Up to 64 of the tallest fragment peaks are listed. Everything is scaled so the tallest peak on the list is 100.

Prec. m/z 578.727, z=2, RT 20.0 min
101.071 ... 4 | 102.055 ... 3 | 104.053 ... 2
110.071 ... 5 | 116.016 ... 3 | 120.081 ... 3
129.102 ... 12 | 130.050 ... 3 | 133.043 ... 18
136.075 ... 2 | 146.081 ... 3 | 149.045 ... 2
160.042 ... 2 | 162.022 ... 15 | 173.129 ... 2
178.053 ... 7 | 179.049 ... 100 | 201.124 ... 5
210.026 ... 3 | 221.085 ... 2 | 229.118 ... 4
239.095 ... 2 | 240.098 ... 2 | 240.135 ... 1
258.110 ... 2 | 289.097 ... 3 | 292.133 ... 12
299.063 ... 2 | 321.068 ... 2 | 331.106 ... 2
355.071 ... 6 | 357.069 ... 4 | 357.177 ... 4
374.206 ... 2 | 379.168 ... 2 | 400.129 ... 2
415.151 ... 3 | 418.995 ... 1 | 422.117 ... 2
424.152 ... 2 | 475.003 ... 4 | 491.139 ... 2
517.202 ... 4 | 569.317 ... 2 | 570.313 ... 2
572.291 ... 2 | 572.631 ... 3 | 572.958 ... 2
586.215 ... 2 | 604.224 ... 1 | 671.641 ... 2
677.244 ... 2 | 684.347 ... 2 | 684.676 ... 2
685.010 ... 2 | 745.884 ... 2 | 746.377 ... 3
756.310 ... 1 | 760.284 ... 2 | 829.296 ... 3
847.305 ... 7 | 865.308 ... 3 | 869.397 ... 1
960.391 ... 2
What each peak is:
179.049	y1
292.133	y2
379.168	y3
229.118	b2
357.177	b3
517.202	b4
677.244	b5
865.308	b7
760.284	b6-H2O
847.305	b7-H2O
960.391	b8-H2O
201.124	a2
240.098	int EQ-H2O
258.110	int EQ
289.097	int QC(+57.02)
321.068	int C(+57.02)C(+57.02)
422.117	int C(+57.02)C(+57.02)T
101.071	Imm-Q
102.055	Imm-E
133.043	Imm-C(cam)
Rank 1: VEQC(+57.02)C(+57.02)TSIC(+57.02)
Posterior probability: 99%
Close rivals: none found
Theoretical neutral mass: 1155.4359 Da
Intensity explained: 59%
Bonds covered: 7 of 8
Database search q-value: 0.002
Taxon: Homo sapiens

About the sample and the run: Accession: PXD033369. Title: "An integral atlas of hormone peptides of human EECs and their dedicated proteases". The sample derives from Homo sapiens. Conditions of this sample: genotype: wild type. These are peptides measured without any protease digest. The peptides were measured on Orbitrap Exploris 480.